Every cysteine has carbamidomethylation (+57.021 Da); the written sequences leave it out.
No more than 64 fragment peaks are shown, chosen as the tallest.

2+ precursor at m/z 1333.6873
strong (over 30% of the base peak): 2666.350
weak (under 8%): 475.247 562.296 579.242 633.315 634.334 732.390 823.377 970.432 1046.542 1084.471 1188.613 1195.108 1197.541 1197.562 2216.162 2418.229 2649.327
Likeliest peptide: FTSDQMLFNLPLAAASGGLVASEQAK (confidence 90%)
Modified residues: none
Chemical formula: C118H188N30O38S
Calculated monoisotopic mass: 2665.3422 Da
Precursor error: +6.7 ppm
Order not shown by the fragments: F1-T2, S3-D4, M6-L7, P11-A13, S16-L19, A21-S22, E23-K26
Fragment matches:
* 475.247 = y(4)
* 633.315 = y(6) +AS
* 732.390 = y(7) +V
* 1046.542 = y(11)
* 1188.613 = y(13) +AA
* 2216.162 = y(22)
* 2418.229 = y(24) +SD
* 579.242 = b(5)
* 823.377 = b(7) +ML
* 970.432 = b(8) +F
* 1084.471 = b(9) +N
* 1197.562 = b(10) +L
* 2666.350 = prec

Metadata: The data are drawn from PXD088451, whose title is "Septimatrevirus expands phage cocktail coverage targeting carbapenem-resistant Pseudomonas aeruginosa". Digestion of the proteins employed trypsin. Instrument of acquisition: timsTOF HT.